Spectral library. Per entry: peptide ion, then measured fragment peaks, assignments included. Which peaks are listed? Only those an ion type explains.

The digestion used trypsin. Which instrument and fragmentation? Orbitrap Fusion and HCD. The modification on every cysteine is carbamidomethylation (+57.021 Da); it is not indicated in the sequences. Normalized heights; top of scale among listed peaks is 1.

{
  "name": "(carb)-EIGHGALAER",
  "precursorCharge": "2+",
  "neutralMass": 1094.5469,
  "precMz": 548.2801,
  "productMz": [143.118, 145.061, 167.093, 171.113, 173.056, 175.119, 195.087, 242.150, 286.140, 343.161, 375.199, 377.203, 405.714, 453.252, 462.256, 539.274, 539.770, 559.320, 616.341, 753.399, 793.398, 810.420],
  "intensity": [0.190, 0.097, 0.151, 0.281, 0.417, 0.520, 0.133, 0.147, 0.123, 0.078, 0.103, 0.674, 0.576, 0.095, 0.585, 0.217, 0.389, 0.170, 1.000, 0.238, 0.078, 0.559],
  "annotation": ["internal IG-CO", "a1", "internal GH-CO", "internal IG", "b1", "y1", "internal GH", "internal GAL", "b2", "b3", "y3", "y7^2+", "y8^2+", "y9-H2O^2+", "y9^2+", "p-H2O^2+", "p-NH3^2+", "y5", "y6", "y7", "y8-NH3", "y8"]
}
Estimated confidence: highly likely

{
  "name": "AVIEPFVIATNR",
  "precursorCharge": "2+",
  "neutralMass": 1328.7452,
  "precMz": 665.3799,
  "productMz": [120.081, 143.118, 171.113, 175.119, 215.139, 217.133, 243.134, 245.129, 284.197, 344.197, 385.245, 390.209, 413.240, 459.263, 461.247, 528.317, 574.332, 673.399, 820.468, 917.520, 1046.562, 1159.647],
  "intensity": [0.128, 0.204, 0.299, 0.072, 0.085, 0.046, 0.201, 0.104, 0.260, 0.066, 0.030, 0.057, 0.084, 0.238, 0.128, 0.037, 0.166, 0.150, 0.070, 1.000, 0.129, 0.082],
  "annotation": ["imm(F)", "a2", "b2", "y1", "internal IE-CO", "internal PF-CO", "internal IE", "internal PF", "b3", "internal PFV", "a4", "y3", "b4", "y8^2+", "y4", "internal PFVIA", "y5", "y6", "y7", "y8", "y9", "y10"]
}
Estimated confidence: almost certain

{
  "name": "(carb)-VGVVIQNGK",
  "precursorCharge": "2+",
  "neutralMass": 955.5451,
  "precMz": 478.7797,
  "productMz": [129.102, 130.086, 143.082, 147.113, 200.103, 204.134, 256.165, 271.176, 299.171, 318.177, 428.225, 429.208, 446.236, 542.292, 559.319, 641.360, 658.385, 757.457, 814.478],
  "intensity": [0.995, 0.173, 0.332, 0.318, 0.749, 0.097, 0.213, 0.406, 0.479, 0.417, 0.163, 0.322, 0.321, 0.089, 0.748, 0.111, 1.000, 0.107, 0.659],
  "annotation": ["y1-H2O", "y1-NH3", "b1", "y1", "b2", "y2", "internal GVV", "a3", "b3", "y3", "y4-H2O", "y4-NH3", "y4", "y5-NH3", "y5", "y6-NH3", "y6", "y7", "y8"]
}
Estimated confidence: highly likely

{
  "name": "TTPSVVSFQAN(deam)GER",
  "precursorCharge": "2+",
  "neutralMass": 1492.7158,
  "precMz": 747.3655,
  "productMz": [120.081, 171.149, 175.107, 175.119, 185.092, 199.144, 203.102, 266.150, 284.160, 361.182, 383.229, 470.262, 476.209, 547.244, 637.312, 646.317, 675.304, 822.374, 909.405, 1008.472, 1090.509, 1107.541, 1194.573, 1291.624],
  "intensity": [0.091, 0.094, 0.111, 0.119, 0.254, 0.080, 0.190, 0.439, 0.477, 0.356, 0.143, 0.090, 0.175, 0.114, 0.091, 0.611, 0.213, 0.314, 1.000, 0.685, 0.120, 0.194, 0.204, 0.331],
  "annotation": ["imm(F)", "internal VV-CO", "a2", "y1", "b2-H2O", "internal VV", "b2", "internal PSV-H2O", "internal PSV", "y3", "internal PSVV", "internal PSVVS", "y4", "y5", "y12-H2O^2+", "y12^2+", "y6", "y7", "y8", "y9", "y10-NH3", "y10", "y11", "y12"]
}
Estimated confidence: almost certain

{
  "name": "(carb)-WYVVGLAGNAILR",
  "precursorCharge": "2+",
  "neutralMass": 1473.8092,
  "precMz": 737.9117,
  "productMz": [136.076, 159.091, 175.119, 202.098, 230.092, 263.138, 288.202, 365.161, 393.155, 419.229, 492.224, 586.366, 591.290, 643.388, 648.314, 714.424, 827.509, 867.509, 884.530, 983.598, 1082.664, 1245.735, 1246.730],
  "intensity": [0.105, 0.073, 0.121, 0.044, 0.537, 0.061, 0.074, 0.070, 1.000, 0.036, 0.597, 0.055, 0.123, 0.427, 0.184, 0.360, 0.180, 0.034, 0.940, 0.457, 0.206, 0.053, 0.065],
  "annotation": ["imm(Y)", "imm(W)", "y1", "a1", "b1", "internal YV", "y2", "a2", "b2", "internal YVVG", "b3", "y5", "b4", "y6", "b5", "y7", "y8", "y9-NH3", "y9", "y10", "y11", "y12", "y12 iso1"]
}
Estimated confidence: highly likely